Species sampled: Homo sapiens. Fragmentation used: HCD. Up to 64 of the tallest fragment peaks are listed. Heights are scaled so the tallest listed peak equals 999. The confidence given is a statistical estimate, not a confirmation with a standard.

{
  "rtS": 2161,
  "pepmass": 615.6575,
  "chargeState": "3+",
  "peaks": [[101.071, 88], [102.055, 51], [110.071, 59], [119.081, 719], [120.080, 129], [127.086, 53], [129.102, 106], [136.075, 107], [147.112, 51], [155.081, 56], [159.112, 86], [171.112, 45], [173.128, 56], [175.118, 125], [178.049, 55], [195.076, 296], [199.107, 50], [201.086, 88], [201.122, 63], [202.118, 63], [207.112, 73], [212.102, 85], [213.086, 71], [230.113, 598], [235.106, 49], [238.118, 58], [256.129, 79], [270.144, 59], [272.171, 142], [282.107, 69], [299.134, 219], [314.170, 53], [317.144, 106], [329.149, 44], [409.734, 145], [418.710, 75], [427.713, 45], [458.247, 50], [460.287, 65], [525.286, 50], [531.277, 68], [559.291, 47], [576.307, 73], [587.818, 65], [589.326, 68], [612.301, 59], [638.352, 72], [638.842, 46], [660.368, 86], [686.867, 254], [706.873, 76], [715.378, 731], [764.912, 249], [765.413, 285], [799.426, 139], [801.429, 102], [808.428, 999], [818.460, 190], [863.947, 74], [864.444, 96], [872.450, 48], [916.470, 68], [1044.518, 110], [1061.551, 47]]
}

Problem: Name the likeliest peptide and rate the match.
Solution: TQSVGPTIQDYLNRPR
Estimated probability: 99%

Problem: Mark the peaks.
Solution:
808.428: y14²⁺
715.378: y12²⁺
230.113: b2
765.413: y13²⁺ isotope
686.867: y11²⁺
764.912: y13²⁺
299.134: b3-H2O
818.460: y6
409.734: y6²⁺
272.171: y2
799.426: y14-H2O²⁺
175.118: y1
1044.518: y8-NH3
136.075: Y immonium
317.144: b3
801.429: y6-NH3
864.444: y15-NH3²⁺ isotope
101.071: Q immonium
212.102: b2-H2O
256.129: internal-GPT
863.947: y15-NH3²⁺
213.086: b2-NH3
531.277: y8²⁺
587.818: y9²⁺
202.118: a2
238.118: internal-GPT-H2O
155.081: internal-GP
127.086: internal-GP-CO
525.286: y4-NH3
199.107: internal-PT
872.450: y15²⁺
1061.551: y8
171.112: internal-PT-CO